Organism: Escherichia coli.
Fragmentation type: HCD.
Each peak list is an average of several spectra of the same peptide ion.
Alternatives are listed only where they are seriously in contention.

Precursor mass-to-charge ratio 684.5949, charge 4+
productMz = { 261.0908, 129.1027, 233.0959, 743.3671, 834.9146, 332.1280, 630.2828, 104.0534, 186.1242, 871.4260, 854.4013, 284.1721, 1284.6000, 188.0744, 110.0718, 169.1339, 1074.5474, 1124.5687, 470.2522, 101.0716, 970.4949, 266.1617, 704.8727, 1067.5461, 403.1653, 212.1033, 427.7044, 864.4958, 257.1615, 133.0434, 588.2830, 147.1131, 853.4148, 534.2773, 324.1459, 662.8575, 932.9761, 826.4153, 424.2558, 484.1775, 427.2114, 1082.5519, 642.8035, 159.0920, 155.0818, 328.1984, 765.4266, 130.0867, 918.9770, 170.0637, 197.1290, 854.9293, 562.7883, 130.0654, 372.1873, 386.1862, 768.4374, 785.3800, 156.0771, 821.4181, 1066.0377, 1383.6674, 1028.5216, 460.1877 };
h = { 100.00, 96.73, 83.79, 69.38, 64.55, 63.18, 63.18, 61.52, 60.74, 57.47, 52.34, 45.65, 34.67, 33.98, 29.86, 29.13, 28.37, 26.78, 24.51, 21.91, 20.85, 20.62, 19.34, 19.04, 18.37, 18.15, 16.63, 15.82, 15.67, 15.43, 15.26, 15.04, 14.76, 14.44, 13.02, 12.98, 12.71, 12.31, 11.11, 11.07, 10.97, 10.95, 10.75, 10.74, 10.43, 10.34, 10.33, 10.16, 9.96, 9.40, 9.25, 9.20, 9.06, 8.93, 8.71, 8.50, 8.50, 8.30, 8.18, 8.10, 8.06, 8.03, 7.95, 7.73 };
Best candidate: MEAAGKPTNKPNLVC(cam)GPVQIC(cam)WHK, 0.99
Theoretical neutral mass: 2734.3506 Da
Matched intensity: 83%
Marked peaks: immonium Q 101.0716, immonium M 104.0534, immonium H 110.0718, y1-H2O 129.1027, y1-NH3 130.0867, immonium C(cam) 133.0434, y1 147.1131, int(GP) 155.0818, immonium W 159.0920, int(PV-CO) 169.1339, int(GK) 186.1242, int(PV) 197.1290, int(PN) 212.1033, a2 233.0959, int(AGK) 257.1615, b2 261.0908, y2-H2O 266.1617, y2 284.1721, int(WH) 324.1459, int(AAGK) 328.1984, b3 332.1280, y5^2 372.1873, b4 403.1653, int(PNLV) 424.2558, y6-NH3^2 427.7044, b5 460.1877, y3 470.2522, int(C(cam)WH) 484.1775, y8^2 534.2773, y9^2 562.7883, b6 588.2830, y4 630.2828, y10^2 642.8035, y5 743.3671, b16^2 834.9146, y6 871.4260, b18^2 932.9761, y7 970.4949, b10 1028.5216, y18-NH3^2 1066.0377, y8 1067.5461, y18^2 1074.5474, y9 1124.5687, y10 1284.6000, y11 1383.6674